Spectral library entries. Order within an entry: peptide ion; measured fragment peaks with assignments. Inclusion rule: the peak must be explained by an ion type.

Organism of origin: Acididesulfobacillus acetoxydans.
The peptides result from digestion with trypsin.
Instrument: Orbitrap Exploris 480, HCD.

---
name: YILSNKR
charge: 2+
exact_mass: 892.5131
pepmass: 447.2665
mz: [136.076, 175.120, 249.161, 277.156, 309.191, 365.735, 504.291, 599.362, 617.377, 730.463]
abundance: [48, 18, 55, 14, 10, 7, 30, 2, 100, 11]
annotation: ["imm(Y)", "y1+", "a2+", "b2+", "y5++", "y6++", "y4+", "y5-H2O+", "y5+", "y6+"]
Estimated confidence: very high

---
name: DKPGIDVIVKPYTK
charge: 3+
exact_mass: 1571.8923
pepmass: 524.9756
mz: [129.103, 130.087, 136.076, 147.113, 226.120, 244.130, 383.194, 443.931, 482.265, 508.272, 636.379, 663.371, 665.399, 725.385, 735.442, 848.526, 1062.623]
abundance: [100, 10, 55, 12, 26, 12, 18, 10, 12, 40, 12, 11, 61, 9, 18, 15, 9]
annotation: ["y1-H2O+", "y1-NH3+", "imm(Y)", "y1+", "b2-H2O+", "b2+", "int PGID", "y12+++", "int PGIDV", "y4+", "y5+", "b12++", "y12++", "b7+", "y6+", "y7+", "y9+"]
Estimated confidence: very high